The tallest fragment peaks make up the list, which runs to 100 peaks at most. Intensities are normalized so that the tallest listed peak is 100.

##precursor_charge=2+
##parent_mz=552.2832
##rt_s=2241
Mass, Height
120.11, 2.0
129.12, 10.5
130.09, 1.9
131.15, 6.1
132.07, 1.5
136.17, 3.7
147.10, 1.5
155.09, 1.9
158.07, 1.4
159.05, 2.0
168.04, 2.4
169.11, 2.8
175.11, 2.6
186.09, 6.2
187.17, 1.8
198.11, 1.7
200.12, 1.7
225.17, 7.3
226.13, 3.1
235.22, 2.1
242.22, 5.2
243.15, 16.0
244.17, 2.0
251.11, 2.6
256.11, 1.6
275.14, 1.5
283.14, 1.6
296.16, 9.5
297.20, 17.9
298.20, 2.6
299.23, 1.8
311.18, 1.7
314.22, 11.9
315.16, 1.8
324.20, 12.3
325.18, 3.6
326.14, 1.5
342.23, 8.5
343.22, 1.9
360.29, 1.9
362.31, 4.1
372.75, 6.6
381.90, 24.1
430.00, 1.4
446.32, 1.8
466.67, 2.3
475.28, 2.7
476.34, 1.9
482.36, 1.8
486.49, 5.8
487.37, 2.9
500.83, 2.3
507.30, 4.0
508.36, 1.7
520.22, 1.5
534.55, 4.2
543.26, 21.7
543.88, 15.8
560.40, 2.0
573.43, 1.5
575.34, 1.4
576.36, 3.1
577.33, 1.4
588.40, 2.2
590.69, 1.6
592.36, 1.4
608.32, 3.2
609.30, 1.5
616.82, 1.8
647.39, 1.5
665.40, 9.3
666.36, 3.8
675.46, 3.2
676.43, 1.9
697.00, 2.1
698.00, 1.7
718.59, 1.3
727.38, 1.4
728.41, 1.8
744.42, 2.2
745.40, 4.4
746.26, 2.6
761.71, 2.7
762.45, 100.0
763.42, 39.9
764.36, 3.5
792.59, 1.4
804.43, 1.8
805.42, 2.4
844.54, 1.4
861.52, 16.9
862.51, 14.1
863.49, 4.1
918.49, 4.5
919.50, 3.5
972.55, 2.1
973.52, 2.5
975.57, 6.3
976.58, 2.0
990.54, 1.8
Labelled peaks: y1 175.11; y4 507.30; y5 608.32; y6 665.40; y7 762.45; y7 2+ 381.90; y8 861.52; y9 918.49; y10 975.57; b2 186.09; b3 243.15; b4 342.23; y7-NH3 745.40; b2-H2O 168.04; b2-NH3 169.11; b3-H2O 225.17; b4-H2O 324.20; a4 314.22; precursor-H2O 2+ 543.26; imm. F 120.11; y4 13C 508.36; y5 13C 609.30; y6 13C 666.36; y7-NH3 13C 746.26; y7 13C 763.42; y10 13C 976.58
Best candidate: QGGVPGTFANR
Posterior probability: 0.99
Runners-up: none
PTMs: none; Monoisotopic mass: 1102.5520 Da; Mass error: -0.1 ppm; Cleavages seen: 8 of 10; From protein: E3 ubiquitin-protein ligase RNF220 (RNF220, Q5VTB9); Position in protein: 76-86; Organism: Homo sapiens; Order not fixed by the main ion series: F8-N10

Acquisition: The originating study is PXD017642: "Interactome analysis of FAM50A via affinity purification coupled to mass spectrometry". The specimen is from Homo sapiens. The sample: strain: HEK-293T/17; material: cells, whole-cell extract; extract: streptavidin affinity purification, on-bead tryptic digest. Protease for the digest: trypsin. Spectra were recorded on Orbitrap Fusion using HCD fragmentation. The fragment scans are low resolution (about ±0.5 m/z).